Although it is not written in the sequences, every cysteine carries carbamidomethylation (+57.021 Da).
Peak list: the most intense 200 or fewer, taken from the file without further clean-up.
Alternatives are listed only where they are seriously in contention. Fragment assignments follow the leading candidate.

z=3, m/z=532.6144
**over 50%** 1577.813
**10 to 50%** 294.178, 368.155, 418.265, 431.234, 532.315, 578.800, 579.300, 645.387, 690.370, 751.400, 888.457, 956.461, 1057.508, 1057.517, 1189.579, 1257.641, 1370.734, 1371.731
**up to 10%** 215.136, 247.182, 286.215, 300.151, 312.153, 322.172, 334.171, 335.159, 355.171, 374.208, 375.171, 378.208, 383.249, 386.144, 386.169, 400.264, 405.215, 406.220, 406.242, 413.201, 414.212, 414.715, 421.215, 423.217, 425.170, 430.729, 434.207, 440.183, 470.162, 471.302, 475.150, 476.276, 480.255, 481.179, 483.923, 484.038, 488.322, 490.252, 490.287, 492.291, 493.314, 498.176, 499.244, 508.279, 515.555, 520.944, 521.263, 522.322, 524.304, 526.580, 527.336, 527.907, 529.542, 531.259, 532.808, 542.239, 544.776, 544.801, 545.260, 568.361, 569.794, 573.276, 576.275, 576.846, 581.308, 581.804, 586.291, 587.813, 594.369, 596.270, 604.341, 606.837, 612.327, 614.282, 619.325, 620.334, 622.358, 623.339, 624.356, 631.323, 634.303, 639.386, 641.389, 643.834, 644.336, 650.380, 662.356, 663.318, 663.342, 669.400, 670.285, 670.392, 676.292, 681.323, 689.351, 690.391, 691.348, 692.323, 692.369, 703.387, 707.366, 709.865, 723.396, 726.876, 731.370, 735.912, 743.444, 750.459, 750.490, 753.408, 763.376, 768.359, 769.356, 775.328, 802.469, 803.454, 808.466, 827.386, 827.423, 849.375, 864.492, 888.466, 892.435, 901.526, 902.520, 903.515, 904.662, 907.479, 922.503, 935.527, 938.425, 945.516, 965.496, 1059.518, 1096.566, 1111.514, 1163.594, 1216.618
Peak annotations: y4 at 490.287 | y5 +E at 619.325 | y6 +A at 690.370 | y7 +H at 827.423 | y7++ at 414.212 | y8 +E at 956.461 | y9 +T at 1057.517 | y10++ +V at 578.800 | y11 +T at 1257.641 | y12 +I at 1370.734 | y7-H2O++ at 405.215 | y10-H2O++ at 569.794 | b3-NH3 at 322.172 | b4-NH3 at 423.217 | b6-H2O at 622.358 | b6-NH3 at 623.339 | b7-H2O at 751.400 | b8-H2O at 888.457 | b9-H2O++ at 480.255 | b10-H2O++ at 544.776 | b10-NH3++ at 545.260 | b11-H2O at 1189.579 | int TEH at 368.155 | y7++ M+1 at 414.715 | y10++ M+1 at 579.300 | y12 M+1 at 1371.731
Possible peptides:
  QPITVTEHAETLEK 0.99
Theoretical neutral mass: 1594.8203 Da; Error: +0.7 ppm; Explained intensity: 31%; Cleavages seen: 9 of 13; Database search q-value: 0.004; Precursor neutral mass: 1594.821 Da

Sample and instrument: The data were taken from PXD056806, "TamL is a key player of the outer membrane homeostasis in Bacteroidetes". Sample species: Flavobacterium johnsoniae. Digest: trypsin. Run on timsTOF Pro.